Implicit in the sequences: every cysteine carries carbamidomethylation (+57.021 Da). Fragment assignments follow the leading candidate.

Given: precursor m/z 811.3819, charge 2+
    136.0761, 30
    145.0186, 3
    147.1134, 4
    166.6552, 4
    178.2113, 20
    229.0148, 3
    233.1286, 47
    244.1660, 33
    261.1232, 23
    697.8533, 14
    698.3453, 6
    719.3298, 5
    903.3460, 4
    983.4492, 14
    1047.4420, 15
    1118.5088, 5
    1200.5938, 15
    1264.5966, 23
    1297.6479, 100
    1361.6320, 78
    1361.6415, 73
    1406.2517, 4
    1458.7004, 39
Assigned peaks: y1 +K 147.1134, y2 +P 244.1660, y7 719.3298, y12 1264.5966, y13 +P 1361.6415, y14 +P 1458.7004, b2 +YP 261.1232, y12-CH4SO 1200.5938, y13-CH4SO 1297.6479, a2 233.1286, immonium Y 136.0761
Proposed peptide: YPPPEGYVAM(+15.99)ADAPK
Reliability: 90%
PTMs: oxidation on M10 | Elemental formula: C74H108N16O23S | Calculated mass: 1620.7494 Da | Precursor mass error: -0.1 ppm | Bond coverage: 6 of 14 | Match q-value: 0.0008 | Protein: ATP-dependent RNA helicase (LOC113502953, A0A7E5WII5) | Taxon: Trichoplusia ni | Precursor neutral mass: 1620.749 Da | Stretches of unproven order: P4-V8, A9-A13

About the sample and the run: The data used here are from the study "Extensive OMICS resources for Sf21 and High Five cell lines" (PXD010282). Species listed for the study: Spodoptera frugiperda and Trichoplusia ni. Sample conditions: strain: High Five; material: cells; extract: tryptic peptides, high pH reversed-phase prefractionated; method: MaxQuant Andromeda peak list, HCD FTMS. Proteolysis was carried out with trypsin. Processing: isotope clusters collapsed and converted to charge 1; other peaks left as measured.